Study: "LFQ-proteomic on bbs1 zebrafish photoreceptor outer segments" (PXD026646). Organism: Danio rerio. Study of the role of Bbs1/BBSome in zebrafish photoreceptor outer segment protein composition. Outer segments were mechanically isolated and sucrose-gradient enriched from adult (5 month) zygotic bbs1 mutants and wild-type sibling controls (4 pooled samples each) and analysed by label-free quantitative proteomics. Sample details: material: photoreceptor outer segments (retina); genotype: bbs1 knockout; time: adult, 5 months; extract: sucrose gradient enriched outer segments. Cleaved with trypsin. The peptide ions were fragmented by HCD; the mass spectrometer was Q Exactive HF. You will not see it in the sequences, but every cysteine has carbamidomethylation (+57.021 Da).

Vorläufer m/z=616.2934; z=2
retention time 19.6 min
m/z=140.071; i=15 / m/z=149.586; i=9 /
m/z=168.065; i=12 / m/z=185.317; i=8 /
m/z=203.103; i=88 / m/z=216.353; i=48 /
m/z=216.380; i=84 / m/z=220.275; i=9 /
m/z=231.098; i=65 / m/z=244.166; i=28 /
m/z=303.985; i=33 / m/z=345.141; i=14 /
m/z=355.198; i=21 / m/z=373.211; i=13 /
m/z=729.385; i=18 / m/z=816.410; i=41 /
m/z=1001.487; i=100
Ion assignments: a2 = 203.103 | b2 = 231.098 | y2 = 244.166 | b4 = 345.141 | y3-H2O = 355.198 | y3 = 373.211 | y7 = 729.385 | y8 = 816.410 | y11 = 1001.487
Match: TEGGASGAEVEPK
Certainty: 0.99
PTMs: none
Calculated monoisotopic mass: 1230.5728 Da
Precursor mass error: -0.5 ppm
Cleavages seen: 6 of 12
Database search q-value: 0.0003
Protein match: UBX domain-containing protein 4 (ubxn4, Q6P267)
Protein positions: 157-169
Taxon: Danio rerio
Precursor neutral mass: 1230.572 Da
Residues the ladder does not order: T1-E2, G7-V10, P12-K13